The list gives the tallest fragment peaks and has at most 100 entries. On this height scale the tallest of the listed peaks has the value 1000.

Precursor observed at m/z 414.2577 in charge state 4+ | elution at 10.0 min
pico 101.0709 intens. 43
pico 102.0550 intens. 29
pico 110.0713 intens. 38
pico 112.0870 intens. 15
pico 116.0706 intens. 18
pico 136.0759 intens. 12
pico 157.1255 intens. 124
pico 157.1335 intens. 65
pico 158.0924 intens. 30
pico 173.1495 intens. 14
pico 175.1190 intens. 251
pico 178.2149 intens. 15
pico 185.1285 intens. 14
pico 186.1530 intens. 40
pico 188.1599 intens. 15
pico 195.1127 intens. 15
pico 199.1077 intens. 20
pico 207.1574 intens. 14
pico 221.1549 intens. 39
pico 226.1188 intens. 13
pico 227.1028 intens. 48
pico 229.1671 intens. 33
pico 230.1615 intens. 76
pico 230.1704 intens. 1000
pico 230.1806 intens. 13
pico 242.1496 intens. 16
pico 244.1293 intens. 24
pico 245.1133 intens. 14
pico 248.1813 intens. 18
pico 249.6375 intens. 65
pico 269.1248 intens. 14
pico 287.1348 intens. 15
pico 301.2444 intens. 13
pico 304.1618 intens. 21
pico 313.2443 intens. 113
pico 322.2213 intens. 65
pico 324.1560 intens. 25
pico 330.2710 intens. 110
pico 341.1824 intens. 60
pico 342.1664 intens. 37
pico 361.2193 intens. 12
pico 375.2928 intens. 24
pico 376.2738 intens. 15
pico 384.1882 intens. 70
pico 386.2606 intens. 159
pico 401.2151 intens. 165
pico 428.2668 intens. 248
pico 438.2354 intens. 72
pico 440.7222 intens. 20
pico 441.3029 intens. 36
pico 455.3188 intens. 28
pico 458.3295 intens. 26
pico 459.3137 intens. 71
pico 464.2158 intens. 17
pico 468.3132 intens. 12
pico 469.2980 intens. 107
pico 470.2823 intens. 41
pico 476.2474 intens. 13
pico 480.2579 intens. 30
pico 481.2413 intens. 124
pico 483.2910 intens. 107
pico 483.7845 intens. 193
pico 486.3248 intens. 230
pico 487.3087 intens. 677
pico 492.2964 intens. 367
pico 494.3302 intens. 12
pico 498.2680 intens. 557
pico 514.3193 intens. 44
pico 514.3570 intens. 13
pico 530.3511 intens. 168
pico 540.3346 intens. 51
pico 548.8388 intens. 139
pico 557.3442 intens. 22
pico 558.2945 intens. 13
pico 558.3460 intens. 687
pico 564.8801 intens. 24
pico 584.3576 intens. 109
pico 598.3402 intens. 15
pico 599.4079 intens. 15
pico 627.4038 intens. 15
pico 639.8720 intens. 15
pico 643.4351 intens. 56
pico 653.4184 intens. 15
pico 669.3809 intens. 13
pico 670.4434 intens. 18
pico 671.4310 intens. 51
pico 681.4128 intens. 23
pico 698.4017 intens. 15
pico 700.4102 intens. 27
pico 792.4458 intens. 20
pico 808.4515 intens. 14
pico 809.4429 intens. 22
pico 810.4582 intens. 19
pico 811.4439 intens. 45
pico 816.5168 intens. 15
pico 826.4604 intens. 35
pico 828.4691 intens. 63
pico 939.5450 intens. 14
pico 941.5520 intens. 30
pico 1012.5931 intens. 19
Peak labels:
m/z 175.1190: y1
m/z 304.1618: y2
m/z 401.2151: y3
m/z 498.2680: y4
m/z 249.6375: y4²⁺
m/z 428.2668: y5²⁺
m/z 492.2964: y6²⁺
m/z 548.8388: y7²⁺
m/z 584.3576: y8²⁺
m/z 487.3087: b2
m/z 558.3460: b3
m/z 671.4310: b4
m/z 627.4038: b7²⁺
m/z 158.0924: y1-NH3
m/z 287.1348: y2-NH3
m/z 384.1882: y3-NH3
m/z 480.2579: y4-H2O
m/z 481.2413: y4-NH3
m/z 483.2910: y6-H2O²⁺
m/z 483.7845: y6-NH3²⁺
m/z 639.8720: y9-H2O²⁺
m/z 469.2980: b2-H2O
m/z 470.2823: b2-NH3
m/z 540.3346: b3-H2O
m/z 653.4184: b4-H2O
m/z 330.2710: a1
m/z 459.3137: a2
m/z 530.3511: a3
m/z 643.4351: a4
m/z 157.1335: internal-AI-CO
m/z 185.1285: internal-AI
m/z 195.1127: internal-PP
m/z 199.1077: internal-PE-CO
m/z 227.1028: internal-PE
m/z 242.1496: internal-IQ
m/z 324.1560: internal-PPE
m/z 455.3188: internal-K(tmt)P
m/z 458.3295: internal-QK(tmt)-CO
m/z 486.3248: internal-QK(tmt)
m/z 599.4079: internal-IQK(tmt)
m/z 670.4434: internal-AIQK(tmt)
m/z 681.4128: internal-K(tmt)PPE
m/z 101.0709: Imm-Q
m/z 102.0550: Imm-E
m/z 112.0870: Imm-R-NH3
m/z 230.1704: intact tag
Plausible peptides:
* K(tmt)EAIQK(tmt)PPER (confidence 98%)
Modifications: a TMT 6/10/11-plex tag on K1 and a TMT 6/10/11-plex tag on K6 | Chemical formula: C68[13C]8H130N18[15N]2O20 | Bonds covered: 8 of 9 | Measured neutral mass: 1653.002 Da | Stretches of unproven order: K1-E2

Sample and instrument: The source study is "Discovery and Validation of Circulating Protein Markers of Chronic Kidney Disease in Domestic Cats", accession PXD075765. Species: Felis catus. Digestion was done with trypsin. What were the spectra measured on? Orbitrap Fusion Lumos.